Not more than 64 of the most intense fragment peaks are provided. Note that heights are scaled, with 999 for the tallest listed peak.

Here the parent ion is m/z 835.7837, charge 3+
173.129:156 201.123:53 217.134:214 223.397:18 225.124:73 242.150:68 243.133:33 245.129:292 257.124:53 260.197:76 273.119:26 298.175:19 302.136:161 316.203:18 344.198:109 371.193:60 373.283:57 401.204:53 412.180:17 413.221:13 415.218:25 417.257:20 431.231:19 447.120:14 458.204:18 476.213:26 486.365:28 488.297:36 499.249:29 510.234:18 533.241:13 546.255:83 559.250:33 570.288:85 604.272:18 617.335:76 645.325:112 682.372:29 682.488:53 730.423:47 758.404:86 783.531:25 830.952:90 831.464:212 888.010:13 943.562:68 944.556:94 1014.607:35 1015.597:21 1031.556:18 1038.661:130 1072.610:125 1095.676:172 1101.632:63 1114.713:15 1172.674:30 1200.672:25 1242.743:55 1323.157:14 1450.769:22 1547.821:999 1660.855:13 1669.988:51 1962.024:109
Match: SLPFVSDVIPSYQGAITLEAGGRK
Confidence: high, 99%
Runners-up: none in contention
Modifications: none
Calculated mass: 2504.3275 Da
Bond coverage: 16 of 23
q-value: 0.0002
Protein: ABC efflux transporter, FtsX-domain permease protein (NVIE_028560, A0A060HPR4)
Residues: 97-120
Residues the ladder does not order: S1-L2, F4-V5, S6-V8, G21-K24
Identified fragments: [(173.13, "a2"), (201.12, "b2"), (217.13, "internal PF-CO"), (225.12, "internal LE-H2O"), (242.15, "internal GAI"), (243.13, "internal LE"), (245.13, "internal PF"), (257.12, "internal QGA"), (298.18, "b3"), (302.14, "internal VSD"), (344.20, "internal PFV"), (371.19, "internal LEAG"), (401.20, "internal VSDV"), (415.22, "internal SDVI"), (417.26, "y4"), (431.23, "internal PFVS"), (476.21, "internal PSYQ"), (488.30, "y5"), (546.26, "internal PFVSD"), (604.27, "internal PSYQGA"), (617.34, "y6"), (645.33, "internal PFVSDV"), (682.37, "y13²⁺"), (730.42, "y7"), (830.95, "y16²⁺"), (831.46, "y8"), (944.56, "y9"), (1015.60, "y10"), (1072.61, "y11"), (1200.67, "y12"), (1450.77, "y14"), (1547.82, "y15"), (1962.02, "y19")]

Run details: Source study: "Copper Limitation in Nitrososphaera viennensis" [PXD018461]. The material is from Nitrososphaera viennensis EN76. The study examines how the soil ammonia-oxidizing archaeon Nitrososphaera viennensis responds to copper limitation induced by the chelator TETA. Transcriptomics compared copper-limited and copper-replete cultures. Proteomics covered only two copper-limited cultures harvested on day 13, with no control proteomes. Recorded for this sample: strain: EN76; material: cells; treatment: copper limitation (TETA chelator); time: 13 days; extract: TRIzol protein extract. Digestion: trypsin. Instrument used: Q Exactive Plus. Multiply charged fragments may be listed at their singly charged m/z, since the data were charge-deconvoluted.